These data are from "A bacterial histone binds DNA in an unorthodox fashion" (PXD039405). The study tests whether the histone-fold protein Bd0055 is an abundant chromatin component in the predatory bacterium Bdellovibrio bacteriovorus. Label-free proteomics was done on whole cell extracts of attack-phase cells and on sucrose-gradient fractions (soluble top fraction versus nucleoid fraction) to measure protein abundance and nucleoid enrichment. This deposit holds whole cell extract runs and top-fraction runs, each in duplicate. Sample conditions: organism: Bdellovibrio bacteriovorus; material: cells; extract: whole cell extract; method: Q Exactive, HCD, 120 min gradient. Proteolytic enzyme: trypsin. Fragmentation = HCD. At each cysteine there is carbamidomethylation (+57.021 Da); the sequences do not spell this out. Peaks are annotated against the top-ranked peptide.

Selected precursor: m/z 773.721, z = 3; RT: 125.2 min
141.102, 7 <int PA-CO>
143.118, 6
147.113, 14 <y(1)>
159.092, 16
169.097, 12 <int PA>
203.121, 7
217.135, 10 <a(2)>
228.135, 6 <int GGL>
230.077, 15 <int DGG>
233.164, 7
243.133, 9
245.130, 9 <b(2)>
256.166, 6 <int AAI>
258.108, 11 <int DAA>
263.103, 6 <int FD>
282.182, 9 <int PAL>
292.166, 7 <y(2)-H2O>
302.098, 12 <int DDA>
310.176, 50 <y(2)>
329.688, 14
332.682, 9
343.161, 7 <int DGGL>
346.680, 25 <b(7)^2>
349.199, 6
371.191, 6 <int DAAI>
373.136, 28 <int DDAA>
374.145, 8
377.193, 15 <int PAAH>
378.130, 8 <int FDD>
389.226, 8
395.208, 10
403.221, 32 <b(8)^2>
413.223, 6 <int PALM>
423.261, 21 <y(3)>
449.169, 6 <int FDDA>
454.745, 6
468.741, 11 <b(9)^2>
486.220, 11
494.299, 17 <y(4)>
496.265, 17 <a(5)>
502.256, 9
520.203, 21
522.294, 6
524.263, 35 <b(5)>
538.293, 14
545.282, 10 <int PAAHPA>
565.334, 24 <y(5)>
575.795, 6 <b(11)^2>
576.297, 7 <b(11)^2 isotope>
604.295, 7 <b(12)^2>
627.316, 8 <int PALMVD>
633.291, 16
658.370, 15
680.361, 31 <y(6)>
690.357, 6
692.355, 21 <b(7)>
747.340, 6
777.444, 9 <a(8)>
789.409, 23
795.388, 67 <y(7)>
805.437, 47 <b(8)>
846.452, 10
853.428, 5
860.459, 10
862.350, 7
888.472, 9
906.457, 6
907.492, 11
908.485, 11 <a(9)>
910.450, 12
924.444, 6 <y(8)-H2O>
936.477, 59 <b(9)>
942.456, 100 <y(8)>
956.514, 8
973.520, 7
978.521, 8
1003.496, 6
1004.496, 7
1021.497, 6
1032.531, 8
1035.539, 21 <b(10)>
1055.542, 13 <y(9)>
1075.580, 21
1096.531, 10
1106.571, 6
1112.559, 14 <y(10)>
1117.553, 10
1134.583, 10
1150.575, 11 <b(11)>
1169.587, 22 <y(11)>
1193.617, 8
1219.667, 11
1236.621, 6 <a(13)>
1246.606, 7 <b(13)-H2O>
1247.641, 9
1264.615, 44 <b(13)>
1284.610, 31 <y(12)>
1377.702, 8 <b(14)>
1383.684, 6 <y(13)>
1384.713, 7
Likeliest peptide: FPAAHPALMVDGGLFDDAAIYK (very high)
PTMs: none; Theoretical neutral mass: 2318.1405 Da; Matched intensity: 69%; Backbone bonds with an ion: 17 of 21; Source protein: Selenide, water dikinase (selD, Q6MK42); Protein positions: 35-56; Precursor neutral mass: 2318.141 Da; Order not shown by the fragments: F1-P2, A3-H5, P6-A7